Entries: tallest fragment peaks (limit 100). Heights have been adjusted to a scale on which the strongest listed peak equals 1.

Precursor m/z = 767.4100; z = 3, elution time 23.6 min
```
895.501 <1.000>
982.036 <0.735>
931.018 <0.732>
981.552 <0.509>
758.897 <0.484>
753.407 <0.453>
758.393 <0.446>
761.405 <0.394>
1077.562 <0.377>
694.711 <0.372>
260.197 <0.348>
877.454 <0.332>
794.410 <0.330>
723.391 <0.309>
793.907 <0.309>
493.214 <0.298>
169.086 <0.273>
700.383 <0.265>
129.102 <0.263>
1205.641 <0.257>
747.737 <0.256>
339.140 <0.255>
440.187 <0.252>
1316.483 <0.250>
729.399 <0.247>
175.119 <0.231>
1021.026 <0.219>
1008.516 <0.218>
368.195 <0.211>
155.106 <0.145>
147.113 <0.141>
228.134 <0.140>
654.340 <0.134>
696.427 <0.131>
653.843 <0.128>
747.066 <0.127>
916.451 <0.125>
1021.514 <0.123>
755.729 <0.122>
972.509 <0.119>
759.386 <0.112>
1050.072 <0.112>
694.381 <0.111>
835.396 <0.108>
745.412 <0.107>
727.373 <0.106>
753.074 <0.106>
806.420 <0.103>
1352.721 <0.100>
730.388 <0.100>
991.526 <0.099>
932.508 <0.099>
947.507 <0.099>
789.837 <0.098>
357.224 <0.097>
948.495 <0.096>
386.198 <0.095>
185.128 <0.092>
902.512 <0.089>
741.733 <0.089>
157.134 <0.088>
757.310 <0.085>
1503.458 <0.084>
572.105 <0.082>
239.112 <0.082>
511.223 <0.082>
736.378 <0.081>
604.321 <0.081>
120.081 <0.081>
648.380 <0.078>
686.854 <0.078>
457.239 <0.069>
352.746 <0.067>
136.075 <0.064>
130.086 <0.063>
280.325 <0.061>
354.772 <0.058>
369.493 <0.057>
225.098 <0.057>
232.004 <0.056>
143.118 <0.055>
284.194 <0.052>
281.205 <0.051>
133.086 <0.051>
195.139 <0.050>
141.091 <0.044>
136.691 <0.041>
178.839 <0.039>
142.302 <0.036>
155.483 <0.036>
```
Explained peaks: 147.11 [y1], 260.20 [y2], 696.43 [y6], 1205.64 [y10], 1352.72 [y11], 895.50 [y15++], 931.02 [y16++], 981.55 [y17++], 1050.07 [y18++], 700.38 [y18+++], 339.14 [b3], 440.19 [b4], 511.22 [b5], 835.40 [b8], 948.50 [b9], 1021.03 [b18++], 1077.56 [b19++], 129.10 [y1-H2O], 130.09 [y1-NH3], 493.21 [b5-H2O], 793.91 [b14-H2O++], 761.41 [p-H2O+++], 120.08 [imm(F)], 794.41 [b14-H2O++ isotope]
Suggested sequence: (+43.01)-ASHTAPQVLFSHREPPLELK, probability 0.99
Theoretical neutral mass: 2299.2073 Da; Backbone bonds with an ion: 10 of 19; Organism: Homo sapiens; Observed mass: 2299.208 Da; Residues whose order the peaks leave open: A1-S2, P6-V8, S11-E14, P15-E18

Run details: Source species: Homo sapiens. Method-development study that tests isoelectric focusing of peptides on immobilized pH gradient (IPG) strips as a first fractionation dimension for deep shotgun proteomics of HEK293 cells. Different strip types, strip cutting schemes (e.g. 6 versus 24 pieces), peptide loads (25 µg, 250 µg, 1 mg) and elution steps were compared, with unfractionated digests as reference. Sample details: run type: fraction series; strain: HEK293; material: cells; fraction: 16. The peptides result from digestion with trypsin. Fragmented using HCD.